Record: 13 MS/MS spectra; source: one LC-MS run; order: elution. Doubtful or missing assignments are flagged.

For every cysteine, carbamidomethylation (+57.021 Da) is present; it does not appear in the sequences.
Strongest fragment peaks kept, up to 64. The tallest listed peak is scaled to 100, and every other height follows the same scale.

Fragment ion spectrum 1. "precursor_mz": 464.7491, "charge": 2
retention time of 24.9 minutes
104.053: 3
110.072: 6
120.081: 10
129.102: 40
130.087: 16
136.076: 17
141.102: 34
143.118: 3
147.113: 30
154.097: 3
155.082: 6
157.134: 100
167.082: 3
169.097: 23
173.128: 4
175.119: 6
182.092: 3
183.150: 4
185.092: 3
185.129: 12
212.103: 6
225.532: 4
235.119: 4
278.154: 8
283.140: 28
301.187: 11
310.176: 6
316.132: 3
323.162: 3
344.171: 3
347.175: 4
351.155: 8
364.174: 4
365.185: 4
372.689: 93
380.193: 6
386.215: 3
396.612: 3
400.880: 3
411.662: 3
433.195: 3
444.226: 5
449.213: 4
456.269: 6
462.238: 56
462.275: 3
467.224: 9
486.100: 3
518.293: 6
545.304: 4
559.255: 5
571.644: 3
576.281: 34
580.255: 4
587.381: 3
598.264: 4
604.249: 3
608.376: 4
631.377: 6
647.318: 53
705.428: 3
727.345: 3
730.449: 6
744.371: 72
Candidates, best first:
- AIPANPSMK (99%)
Molecular formula: C40H69N11O12S
Calculated monoisotopic mass: 927.4848 Da
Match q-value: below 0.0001
Measured neutral mass: 927.484 Da
Ions assigned: 157.134 is a2 | 372.689 is y7(2+) | 744.371 is y7 | 462.238 is y4 | 647.318 is y6 | 129.102 is y1-H2O | 141.102 is internal-PA-CO | 576.281 is y5 | 147.113 is y1 | 283.140 is internal-PAN | 169.097 is internal-PA | 130.087 is y1-NH3 | 185.129 is b2 | 467.224 is internal-PANPS | 278.154 is y2 | 212.103 is internal-NP | 380.193 is internal-PANP | 559.255 is y5-NH3 | 444.226 is y4-H2O | 365.185 is y3 | 598.264 is internal-PANPSM | 347.175 is y3-H2O | 364.174 is y7-NH3(2+) | 316.132 is internal-PSM | 185.092 is internal-PS | 167.082 is internal-PS-H2O | 104.053 is imm M | 727.345 is y7-NH3

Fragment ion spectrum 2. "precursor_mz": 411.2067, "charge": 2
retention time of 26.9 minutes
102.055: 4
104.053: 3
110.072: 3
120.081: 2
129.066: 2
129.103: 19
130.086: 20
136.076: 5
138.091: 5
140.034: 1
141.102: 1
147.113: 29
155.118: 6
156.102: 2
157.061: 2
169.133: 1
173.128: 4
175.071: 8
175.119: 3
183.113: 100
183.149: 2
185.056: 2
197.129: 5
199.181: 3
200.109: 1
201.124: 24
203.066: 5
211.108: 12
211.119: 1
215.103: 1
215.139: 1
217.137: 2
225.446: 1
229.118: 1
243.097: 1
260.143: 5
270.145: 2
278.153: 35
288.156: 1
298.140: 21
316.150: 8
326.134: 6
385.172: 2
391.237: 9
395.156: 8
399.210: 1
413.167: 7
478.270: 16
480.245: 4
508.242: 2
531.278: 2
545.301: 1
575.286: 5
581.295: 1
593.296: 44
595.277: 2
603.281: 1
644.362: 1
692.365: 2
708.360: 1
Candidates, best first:
- EVDSIMK (80%)
- EVDSLMK (15%)
These differ only by I and L, which have the same mass.
Measured neutral mass: 820.399 Da
Ions assigned under the best match: 593.296 is y5 | 278.153 is y2 | 147.113 is y1 | 201.124 is a2 | 130.086 is y1-NH3 | 129.103 is y1-H2O | 478.270 is y4 | 211.108 is b2-H2O | 391.237 is y3 | 316.150 is a3 | 175.071 is internal-DS-CO | 413.167 is b4-H2O | 326.134 is b3-H2O | 203.066 is internal-DS | 575.286 is y5-H2O | 260.143 is y2-H2O | 102.055 is a1 | 104.053 is imm M | 692.365 is y6 | 185.056 is internal-DS-H2O | 229.118 is b2 | 215.103 is internal-VD

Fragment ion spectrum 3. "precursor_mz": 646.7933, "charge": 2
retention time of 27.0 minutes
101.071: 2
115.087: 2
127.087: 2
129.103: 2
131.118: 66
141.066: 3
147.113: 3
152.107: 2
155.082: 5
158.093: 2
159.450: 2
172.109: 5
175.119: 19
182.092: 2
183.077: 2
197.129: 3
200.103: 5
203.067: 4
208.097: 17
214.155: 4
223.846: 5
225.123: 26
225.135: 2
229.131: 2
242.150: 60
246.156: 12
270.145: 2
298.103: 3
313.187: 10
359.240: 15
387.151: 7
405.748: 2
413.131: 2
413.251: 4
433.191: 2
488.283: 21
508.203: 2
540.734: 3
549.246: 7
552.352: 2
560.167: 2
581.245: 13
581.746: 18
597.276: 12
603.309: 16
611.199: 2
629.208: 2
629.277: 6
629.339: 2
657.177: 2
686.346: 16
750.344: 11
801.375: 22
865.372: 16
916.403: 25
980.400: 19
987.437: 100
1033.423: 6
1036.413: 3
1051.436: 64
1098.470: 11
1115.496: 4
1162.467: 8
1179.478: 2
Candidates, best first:
- LQADDM[+15.9949]DELAR (99%)
Molecular formula: C51H85N15O22S
Calculated monoisotopic mass: 1291.5714 Da
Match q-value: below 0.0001
Measured neutral mass: 1291.572 Da
Ions assigned: 987.437 is y9-CH4SO | 1051.436 is y9 | 242.150 is b2 | 225.123 is b2-NH3 | 916.403 is y8-CH4SO | 801.375 is y7-CH4SO | 488.283 is y4 | 980.400 is y8 | 175.119 is y1 | 581.746 is y10-H2O(2+) iso1 | 686.346 is y6-CH4SO | 603.309 is y5 | 865.372 is y7 | 359.240 is y3 | 581.245 is y10-H2O(2+) | 246.156 is y2 | 750.344 is y6 | 313.187 is b3 | 1162.467 is y10-NH3 | 1033.423 is y9-H2O | 172.109 is internal-QA-CO | 200.103 is internal-QA | 1115.496 is y10-CH4SO | 214.155 is a2 | 229.131 is y2-NH3 | 433.191 is y7(2+) | 158.093 is y1-NH3 | 101.071 is imm Q

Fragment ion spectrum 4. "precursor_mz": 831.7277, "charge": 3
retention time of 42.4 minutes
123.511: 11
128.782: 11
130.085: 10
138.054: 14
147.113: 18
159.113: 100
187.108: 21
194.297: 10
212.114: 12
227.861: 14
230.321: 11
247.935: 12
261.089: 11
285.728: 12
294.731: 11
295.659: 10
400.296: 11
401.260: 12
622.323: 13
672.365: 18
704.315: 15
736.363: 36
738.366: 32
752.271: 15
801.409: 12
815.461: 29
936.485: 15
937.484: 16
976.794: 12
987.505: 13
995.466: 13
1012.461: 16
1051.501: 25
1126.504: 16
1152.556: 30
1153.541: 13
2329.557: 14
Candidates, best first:
- SVDGQTHSTVNNTTDSLNTM[+15.9949]NIK (90%)
Molecular formula: C99H165N31O42S
Calculated monoisotopic mass: 2492.1449 Da
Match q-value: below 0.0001
Measured neutral mass: 2492.161 Da
Ions assigned: 159.113 is a2 | 736.363 is y6 | 1152.556 is y10 | 1051.501 is y9 | 187.108 is b2 | 672.365 is y6-CH4SO | 147.113 is y1 | 1012.461 is b10 | 937.484 is y8 iso1 | 1126.504 is b11 | 936.485 is y8 | 622.323 is y5 | 995.466 is y18-NH3(2+) | 987.505 is y9-CH4SO | 130.085 is y1-NH3

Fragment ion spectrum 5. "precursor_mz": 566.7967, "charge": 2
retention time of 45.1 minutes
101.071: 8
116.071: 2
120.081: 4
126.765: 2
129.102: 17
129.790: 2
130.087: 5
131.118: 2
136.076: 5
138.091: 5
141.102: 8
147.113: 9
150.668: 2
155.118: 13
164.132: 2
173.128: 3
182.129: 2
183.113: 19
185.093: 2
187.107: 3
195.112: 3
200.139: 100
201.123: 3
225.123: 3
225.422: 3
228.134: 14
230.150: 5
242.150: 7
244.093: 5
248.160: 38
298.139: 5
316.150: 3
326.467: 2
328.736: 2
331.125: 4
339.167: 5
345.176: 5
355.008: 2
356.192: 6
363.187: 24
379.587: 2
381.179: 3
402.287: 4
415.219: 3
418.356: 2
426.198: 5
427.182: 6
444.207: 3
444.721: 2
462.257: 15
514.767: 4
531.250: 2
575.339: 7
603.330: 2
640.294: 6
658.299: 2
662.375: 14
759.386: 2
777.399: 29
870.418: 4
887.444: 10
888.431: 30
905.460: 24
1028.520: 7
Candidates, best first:
- NLQDSLVDTK (99%)
Molecular formula: C47H81N13O19
Calculated monoisotopic mass: 1131.5772 Da
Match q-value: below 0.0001
Measured neutral mass: 1131.579 Da
Ions assigned: 200.139 is a2 | 248.160 is y2 | 888.431 is y8-NH3 | 777.399 is y7 | 905.460 is y8 | 363.187 is y3 | 183.113 is internal-SL-H2O | 129.102 is y1-H2O | 462.257 is y4 | 228.134 is b2 | 662.375 is y6 | 887.444 is y8-H2O | 147.113 is y1 | 101.071 is imm Q | 575.339 is y5 | 242.150 is internal-LQ | 356.192 is b3 | 244.093 is internal-QD | 230.150 is y2-H2O | 298.139 is internal-DSL-H2O | 339.167 is b3-NH3 | 345.176 is y3-H2O | 130.087 is y1-NH3 | 331.125 is internal-QDS | 444.207 is internal-LQDS | 173.128 is internal-SL-CO | 201.123 is internal-SL | 316.150 is internal-DSL | 415.219 is internal-DSLV | 444.721 is y8-NH3(2+) | 759.386 is y7-H2O

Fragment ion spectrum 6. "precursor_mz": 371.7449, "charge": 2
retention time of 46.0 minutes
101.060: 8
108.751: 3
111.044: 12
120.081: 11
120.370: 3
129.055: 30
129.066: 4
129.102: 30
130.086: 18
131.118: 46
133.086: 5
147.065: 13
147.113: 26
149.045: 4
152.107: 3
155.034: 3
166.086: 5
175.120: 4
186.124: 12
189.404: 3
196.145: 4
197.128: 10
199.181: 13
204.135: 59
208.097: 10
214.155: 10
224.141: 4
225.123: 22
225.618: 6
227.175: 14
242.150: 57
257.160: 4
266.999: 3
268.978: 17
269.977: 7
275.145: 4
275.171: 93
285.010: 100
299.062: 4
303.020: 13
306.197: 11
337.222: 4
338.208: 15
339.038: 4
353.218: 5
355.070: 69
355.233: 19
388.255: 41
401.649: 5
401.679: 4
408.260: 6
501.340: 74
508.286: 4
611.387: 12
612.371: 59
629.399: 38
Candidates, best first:
- IQLLAGK (99%)
Molecular formula: C34H63N9O9
Calculated monoisotopic mass: 741.4749 Da
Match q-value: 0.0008
Measured neutral mass: 741.475 Da
Ions assigned: 275.171 is y3 | 501.340 is y5 | 612.371 is y6-NH3 | 204.135 is y2 | 242.150 is b2 | 388.255 is y4 | 629.399 is y6 | 129.102 is y1-H2O | 147.113 is y1 | 225.123 is b2-NH3 | 355.233 is b3 | 130.086 is y1-NH3 | 338.208 is b3-NH3 | 227.175 is internal-LL | 199.181 is internal-LL-CO | 186.124 is y2-H2O | 214.155 is a2 | 129.066 is internal-AG | 337.222 is b3-H2O | 224.141 is b2-H2O | 257.160 is y3-H2O

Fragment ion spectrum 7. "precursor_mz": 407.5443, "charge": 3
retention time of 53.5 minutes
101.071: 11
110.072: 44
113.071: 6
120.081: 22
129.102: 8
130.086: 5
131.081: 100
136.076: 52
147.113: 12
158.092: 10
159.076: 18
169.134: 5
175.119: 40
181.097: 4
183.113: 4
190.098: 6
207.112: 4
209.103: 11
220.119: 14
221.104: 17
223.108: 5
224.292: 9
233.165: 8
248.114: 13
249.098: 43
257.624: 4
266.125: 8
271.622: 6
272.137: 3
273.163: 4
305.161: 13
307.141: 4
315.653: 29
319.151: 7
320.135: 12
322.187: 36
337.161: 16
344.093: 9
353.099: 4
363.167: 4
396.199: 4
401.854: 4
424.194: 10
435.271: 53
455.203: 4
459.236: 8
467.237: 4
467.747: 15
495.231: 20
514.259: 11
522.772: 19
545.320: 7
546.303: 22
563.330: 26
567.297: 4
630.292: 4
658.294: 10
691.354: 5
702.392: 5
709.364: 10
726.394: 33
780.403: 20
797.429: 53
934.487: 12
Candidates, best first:
- SAQHAYQLFR (99%)
Molecular formula: C55H81N17O15
Calculated monoisotopic mass: 1219.6098 Da
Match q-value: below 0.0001
From protein: Serine protease SPPA, chloroplastic (SPPA, Q9C9C0)
Measured neutral mass: 1219.611 Da
Ions assigned: 131.081 is a2 | 435.271 is y3 | 797.429 is y6 | 136.076 is imm Y | 110.072 is imm H | 175.119 is y1 | 322.187 is y2 | 726.394 is y5 | 563.330 is y4 | 546.303 is y4-NH3 | 120.081 is imm F | 780.403 is y6-NH3 | 495.231 is b5 | 159.076 is b2 | 337.161 is internal-AQH | 467.747 is y7(2+) | 305.161 is y2-NH3 | 934.487 is y7 | 209.103 is internal-HA | 101.071 is imm Q | 709.364 is y5-NH3 | 658.294 is b6 | 158.092 is y1-NH3 | 424.194 is b4 | 459.236 is y7-NH3(2+) | 266.125 is internal-QH | 545.320 is y4-H2O | 467.237 is a5 | 567.297 is y9(2+) | 363.167 is internal-AYQ | 396.199 is a4

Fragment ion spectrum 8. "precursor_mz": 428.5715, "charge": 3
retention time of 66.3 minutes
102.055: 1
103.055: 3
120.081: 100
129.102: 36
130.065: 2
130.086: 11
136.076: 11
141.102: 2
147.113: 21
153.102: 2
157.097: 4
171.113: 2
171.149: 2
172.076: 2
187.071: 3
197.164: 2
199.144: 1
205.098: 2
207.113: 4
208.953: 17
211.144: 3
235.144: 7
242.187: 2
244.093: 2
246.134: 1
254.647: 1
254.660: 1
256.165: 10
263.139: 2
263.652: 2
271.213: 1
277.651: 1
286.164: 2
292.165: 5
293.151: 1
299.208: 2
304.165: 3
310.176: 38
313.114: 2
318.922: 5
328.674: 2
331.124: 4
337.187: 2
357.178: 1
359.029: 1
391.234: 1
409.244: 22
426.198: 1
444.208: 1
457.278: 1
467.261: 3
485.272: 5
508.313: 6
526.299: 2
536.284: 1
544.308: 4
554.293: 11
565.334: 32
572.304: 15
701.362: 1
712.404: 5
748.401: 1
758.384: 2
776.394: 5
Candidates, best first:
- KLGEGSFGVVYK (99%)
Molecular formula: C60H94N14O17
Calculated monoisotopic mass: 1282.6921 Da
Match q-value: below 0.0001
Measured neutral mass: 1282.693 Da
Ions assigned: 120.081 is imm F | 310.176 is y2 | 129.102 is y1-H2O | 565.334 is y5 | 409.244 is y3 | 147.113 is y1 | 572.304 is b6 | 136.076 is imm Y | 554.293 is b6-H2O | 130.086 is y1-NH3 | 256.165 is internal-GVV | 235.144 is internal-VY-CO | 508.313 is y4 | 776.394 is b8 | 292.165 is y2-H2O | 485.272 is b5 | 712.404 is y6 | 544.308 is a6 | 157.097 is internal-GV | 331.124 is internal-GEGS | 467.261 is b5-H2O | 304.165 is internal-FGV | 187.071 is internal-GE | 205.098 is internal-FG | 171.149 is internal-VV-CO | 171.113 is internal-LG | 299.208 is b3 | 242.187 is b2 | 758.384 is b8-H2O | 244.093 is internal-GEG | 263.139 is internal-VY | 141.102 is b3-H2O(2+) | 254.660 is y4(2+) | 701.362 is b7-H2O | 391.234 is y3-H2O | 277.651 is b6-H2O(2+) | 199.144 is internal-VV | 357.178 is internal-LGEG | 102.055 is imm E | 457.278 is a5 | 293.151 is y2-NH3 | 748.401 is a8 | 271.213 is a3

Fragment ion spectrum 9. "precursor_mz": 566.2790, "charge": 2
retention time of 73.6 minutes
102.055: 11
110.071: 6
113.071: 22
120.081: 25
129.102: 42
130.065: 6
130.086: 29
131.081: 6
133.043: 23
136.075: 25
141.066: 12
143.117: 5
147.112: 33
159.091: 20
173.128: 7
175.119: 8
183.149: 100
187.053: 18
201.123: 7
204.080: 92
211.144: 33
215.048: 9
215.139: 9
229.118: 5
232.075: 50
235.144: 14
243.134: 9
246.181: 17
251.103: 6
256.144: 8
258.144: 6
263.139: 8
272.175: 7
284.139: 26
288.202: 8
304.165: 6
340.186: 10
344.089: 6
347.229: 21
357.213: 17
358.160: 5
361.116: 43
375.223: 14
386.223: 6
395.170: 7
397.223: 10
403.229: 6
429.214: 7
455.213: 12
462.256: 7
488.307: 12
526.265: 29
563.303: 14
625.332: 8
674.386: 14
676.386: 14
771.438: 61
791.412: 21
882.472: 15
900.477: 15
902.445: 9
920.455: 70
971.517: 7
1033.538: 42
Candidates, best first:
- CAEPWIEVK (99%)
Molecular formula: C51H78N12O15S
Calculated monoisotopic mass: 1130.5430 Da
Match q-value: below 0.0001
From protein: PsbP domain-containing protein 6, chloroplastic (PPD6, Q9LXX5)
Measured neutral mass: 1130.543 Da
Ions assigned: 204.080 is a2 | 771.438 is y6 | 232.075 is b2 | 361.116 is b3 | 129.102 is y1-H2O | 147.112 is y1 | 130.086 is y1-NH3 | 526.265 is internal-EPWI | 133.043 is a1 | 159.091 is imm W | 246.181 is y2 | 357.213 is y3-H2O | 882.472 is y7-H2O | 900.477 is y7 | 674.386 is y5 | 375.223 is y3 | 488.307 is y4 | 102.055 is imm E | 397.223 is internal-PWI | 625.332 is internal-PWIEV | 971.517 is y8 | 429.214 is internal-WIE | 386.223 is y6(2+)

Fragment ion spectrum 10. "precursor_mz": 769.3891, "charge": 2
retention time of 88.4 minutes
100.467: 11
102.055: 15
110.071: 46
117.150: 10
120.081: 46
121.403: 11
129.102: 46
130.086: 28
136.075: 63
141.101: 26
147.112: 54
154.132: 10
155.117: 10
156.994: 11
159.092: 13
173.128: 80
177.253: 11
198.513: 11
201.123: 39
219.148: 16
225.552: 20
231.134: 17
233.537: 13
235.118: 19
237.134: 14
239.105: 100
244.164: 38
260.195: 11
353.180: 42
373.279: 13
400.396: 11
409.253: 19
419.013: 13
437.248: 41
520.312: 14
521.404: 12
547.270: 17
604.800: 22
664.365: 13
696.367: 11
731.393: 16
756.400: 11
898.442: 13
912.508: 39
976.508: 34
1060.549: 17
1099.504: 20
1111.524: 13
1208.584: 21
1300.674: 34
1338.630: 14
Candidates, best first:
- ISGGYSLEALTSDPK (90%)
Molecular formula: C67H108N16O25
Calculated monoisotopic mass: 1536.7672 Da
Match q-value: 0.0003
Measured neutral mass: 1536.764 Da
Ions assigned: 173.128 is a2 | 136.075 is imm Y | 147.112 is y1 | 129.102 is y1-H2O | 201.123 is b2 | 244.164 is y2 | 130.086 is y1-NH3 | 1060.549 is y10 | 547.270 is y5 | 731.393 is y7 | 102.055 is imm E

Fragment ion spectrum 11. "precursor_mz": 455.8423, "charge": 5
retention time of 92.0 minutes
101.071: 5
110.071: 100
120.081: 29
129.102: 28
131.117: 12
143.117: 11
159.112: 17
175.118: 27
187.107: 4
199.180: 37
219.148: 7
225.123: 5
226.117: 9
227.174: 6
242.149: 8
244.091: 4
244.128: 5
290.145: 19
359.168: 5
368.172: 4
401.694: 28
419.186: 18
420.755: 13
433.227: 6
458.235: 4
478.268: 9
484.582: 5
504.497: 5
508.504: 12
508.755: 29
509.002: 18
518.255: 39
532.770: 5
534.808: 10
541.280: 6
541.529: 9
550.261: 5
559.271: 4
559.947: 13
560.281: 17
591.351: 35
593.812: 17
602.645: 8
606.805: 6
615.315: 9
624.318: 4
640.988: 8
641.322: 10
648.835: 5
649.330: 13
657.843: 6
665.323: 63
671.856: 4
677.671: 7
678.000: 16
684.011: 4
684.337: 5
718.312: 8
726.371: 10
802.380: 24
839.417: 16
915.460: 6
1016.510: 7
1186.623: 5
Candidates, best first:
- LLQDKPEHQGLTLHFVEDR (99%)
Molecular formula: C101H159N29O31
Calculated monoisotopic mass: 2274.1757 Da
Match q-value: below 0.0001
From protein: Ribosomal RNA small subunit methyltransferase G (At2g45990, A0A178W200)
Measured neutral mass: 2274.175 Da
Ions assigned: 110.071 is imm H | 665.323 is y5 | 518.255 is y4 | 199.180 is a2 | 120.081 is imm F | 508.755 is y8(2+) | 401.694 is y6(2+) | 175.118 is y1 | 802.380 is y6 | 290.145 is y2 | 419.186 is y3 | 560.281 is y14(3+) iso1 | 593.812 is y10(2+) | 839.417 is y14(2+) | 649.330 is y11-NH3(2+) | 559.947 is y14(3+) | 641.322 is y16(3+) iso1 | 726.371 is y12(2+) | 242.149 is internal-LQ | 602.645 is y15(3+) | 640.988 is y16(3+) | 1016.510 is y8 | 227.174 is b2 | 915.460 is y7 | 433.227 is y18(5+) | 657.843 is y11(2+) | 484.582 is y12(3+) | 1186.623 is y10 | 101.071 is imm Q | 648.835 is y11-H2O(2+) | 244.128 is internal-DK | 244.091 is internal-QD | 458.235 is y7(2+) | 671.856 is b12-H2O(2+)

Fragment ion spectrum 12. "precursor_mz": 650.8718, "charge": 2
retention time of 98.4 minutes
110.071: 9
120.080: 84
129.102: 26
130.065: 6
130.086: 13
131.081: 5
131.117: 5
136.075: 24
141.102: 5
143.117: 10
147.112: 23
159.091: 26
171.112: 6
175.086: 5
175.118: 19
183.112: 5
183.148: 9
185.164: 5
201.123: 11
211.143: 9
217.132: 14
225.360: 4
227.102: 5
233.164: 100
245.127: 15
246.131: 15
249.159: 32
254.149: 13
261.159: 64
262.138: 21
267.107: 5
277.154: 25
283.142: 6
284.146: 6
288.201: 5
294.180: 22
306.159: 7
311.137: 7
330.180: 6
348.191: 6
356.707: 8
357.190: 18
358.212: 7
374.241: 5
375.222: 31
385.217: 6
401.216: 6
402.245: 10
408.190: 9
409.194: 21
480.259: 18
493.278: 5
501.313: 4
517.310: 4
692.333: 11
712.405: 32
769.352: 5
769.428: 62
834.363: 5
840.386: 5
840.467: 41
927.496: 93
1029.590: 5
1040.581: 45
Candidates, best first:
- LFLSAGPNVNIR (99%)
Molecular formula: C59H97N17O16
Calculated monoisotopic mass: 1299.7299 Da
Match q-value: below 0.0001
Measured neutral mass: 1299.729 Da
Ions assigned: 233.164 is a2 | 927.496 is y9 | 120.080 is imm F | 261.159 is b2 | 769.428 is y7 | 1040.581 is y10 | 840.467 is y8 | 712.405 is y6 | 175.118 is y1 | 201.123 is internal-LS | 402.245 is y3 | 356.707 is y6(2+) | 385.217 is y7(2+) | 348.191 is y6-NH3(2+) | 288.201 is y2 | 374.241 is b3 | 183.112 is internal-LS-H2O | 501.313 is y4

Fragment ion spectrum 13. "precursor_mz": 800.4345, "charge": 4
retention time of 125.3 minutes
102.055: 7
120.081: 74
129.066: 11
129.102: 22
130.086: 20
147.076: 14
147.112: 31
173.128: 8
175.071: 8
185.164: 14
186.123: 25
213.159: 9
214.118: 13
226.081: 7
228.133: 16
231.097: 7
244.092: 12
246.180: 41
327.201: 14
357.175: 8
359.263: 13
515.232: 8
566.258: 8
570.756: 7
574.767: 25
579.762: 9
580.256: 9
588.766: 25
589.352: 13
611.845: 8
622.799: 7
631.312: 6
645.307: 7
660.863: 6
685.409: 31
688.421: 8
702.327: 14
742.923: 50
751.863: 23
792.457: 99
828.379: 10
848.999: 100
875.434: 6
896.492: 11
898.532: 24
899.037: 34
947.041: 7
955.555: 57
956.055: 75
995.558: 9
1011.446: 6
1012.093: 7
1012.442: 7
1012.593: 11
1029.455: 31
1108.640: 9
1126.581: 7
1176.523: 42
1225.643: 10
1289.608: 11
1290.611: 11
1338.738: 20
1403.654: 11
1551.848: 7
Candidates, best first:
- SSSLQSHTSNFLNVLVDANRINIVTEIVK (99%)
Molecular formula: C139H232N40O46
Calculated monoisotopic mass: 3197.7044 Da
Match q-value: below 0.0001
From protein: ATP synthase subunit delta, chloroplastic (ATPD, Q9SSS9)
Measured neutral mass: 3197.709 Da
Ions assigned: 848.999 is y15(2+) | 792.457 is y14(2+) | 956.055 is y17(2+) iso1 | 120.081 is imm F | 955.555 is y17(2+) | 742.923 is y13(2+) | 1176.523 is b11 | 246.180 is y2 | 899.037 is y16(2+) iso1 | 1029.455 is b10 | 147.112 is y1 | 685.409 is y12(2+) | 186.123 is internal-NV-CO | 588.766 is b11(2+) | 898.532 is y16(2+) | 751.863 is b14(2+) | 129.102 is y1-H2O | 130.086 is y1-NH3 | 228.133 is internal-LN | 185.164 is internal-VL-CO | 147.076 is a2 | 702.327 is b13(2+) | 327.201 is internal-LNV | 589.352 is y5 | 359.263 is y3 | 214.118 is internal-NV | 244.092 is b3-H2O | 1290.611 is b12 iso1 | 1403.654 is b13 | 1289.608 is b12 | 1012.593 is y18(2+) iso1 | 828.379 is b8 | 580.256 is b11-NH3(2+) | 579.762 is b11-H2O(2+) | 213.159 is internal-VL | 175.071 is b2 | 515.232 is b10(2+) | 357.175 is b4-H2O | 688.421 is y6 | 102.055 is imm E | 231.097 is internal-TE | 947.041 is y17-NH3(2+) | 645.307 is b12(2+) | 1012.093 is y18(2+) | 1012.442 is b10-H2O iso1 | 1011.446 is b10-H2O

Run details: The study asks how loss of mitochondrial tRNA and ribosomal protein genes has reshaped the mitochondrial translation machinery, by comparing proteomes of purified mitochondria, purified chloroplasts and total leaf tissue across flowering plants with different mitochondrial gene content. Two biological replicates were taken per species and sample type. This subset holds the Arabidopsis thaliana purified chloroplast replicates. Conditions of this sample: organism: Arabidopsis thaliana; strain: Col-0; material: purified chloroplasts from rosette leaves; time: about 9 weeks after sowing; medium: potting mix, short day (10 h light); extract: PreOmics iST lysis, S-trap tryptic digest. Proteolysis: trypsin. Spectra were acquired by HCD fragmentation; the instrument was Q Exactive HF.